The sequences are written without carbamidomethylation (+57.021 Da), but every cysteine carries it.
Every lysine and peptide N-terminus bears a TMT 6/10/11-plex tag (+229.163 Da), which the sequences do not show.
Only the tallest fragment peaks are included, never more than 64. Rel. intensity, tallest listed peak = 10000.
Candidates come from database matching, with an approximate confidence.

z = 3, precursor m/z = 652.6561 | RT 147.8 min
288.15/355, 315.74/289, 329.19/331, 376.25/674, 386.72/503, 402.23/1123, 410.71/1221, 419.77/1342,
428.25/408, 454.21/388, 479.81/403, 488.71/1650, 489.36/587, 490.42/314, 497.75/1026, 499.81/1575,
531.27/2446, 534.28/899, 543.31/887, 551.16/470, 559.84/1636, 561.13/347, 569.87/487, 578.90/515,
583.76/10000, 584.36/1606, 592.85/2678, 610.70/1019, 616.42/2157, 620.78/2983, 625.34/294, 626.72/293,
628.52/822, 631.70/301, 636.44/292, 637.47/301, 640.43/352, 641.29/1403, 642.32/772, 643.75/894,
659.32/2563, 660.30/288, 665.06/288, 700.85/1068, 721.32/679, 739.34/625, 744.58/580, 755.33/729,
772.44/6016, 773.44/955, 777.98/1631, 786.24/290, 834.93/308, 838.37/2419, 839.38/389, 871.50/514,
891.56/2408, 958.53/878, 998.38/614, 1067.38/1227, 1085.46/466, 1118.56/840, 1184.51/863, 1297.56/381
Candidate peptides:
1. DFCSVCSVLQENLR, confident, 99%
PTMs: only the fixed ones | Share of listed intensity explained: 66% | Cleavages seen: 10 of 13 | Species: Homo sapiens
Assigned peaks: {"b8-18^2": 583.76, "y6": 772.44, "b8^2": 592.85, "y5": 659.32, "y4": 531.27, "b5": 838.37, "b13^2": 891.56, "y9^2": 559.84, "b11^2": 777.98, "b6^2": 499.81, "y5-18": 641.29, "b5^2": 419.77, "y3": 402.23, "y6 M+1": 773.44, "b7-18^2": 534.28, "b7^2": 543.31, "y8": 958.53, "b8": 1184.51, "y9": 1118.56, "b4-18": 721.32, "b4": 739.34, "b6": 998.38, "y7": 871.50, "y6^2": 386.72, "b7": 1085.46, "y8^2": 479.81, "b5 M+1": 839.38, "b9": 1297.56, "y2": 288.15, "b9-18^2": 640.43, "b12^2": 834.93, "y5 M+1": 660.30}

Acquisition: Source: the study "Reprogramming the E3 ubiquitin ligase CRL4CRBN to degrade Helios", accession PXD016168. The sample originates from Homo sapiens. Recorded for this sample: run type: fraction series; strain: Jurkat; material: cells; health: T-cell acute lymphoblastic leukemia cell line; time: 4 hours; tmt channels: vehicle (DMSO) x3, ALV1 1 µM, ALV2 1 µM; fraction: 5. The peptides result from digestion with trypsin. Acquisition: CID on Orbitrap Fusion Lumos. MS2 resolution: low (0.5 m/z tolerance).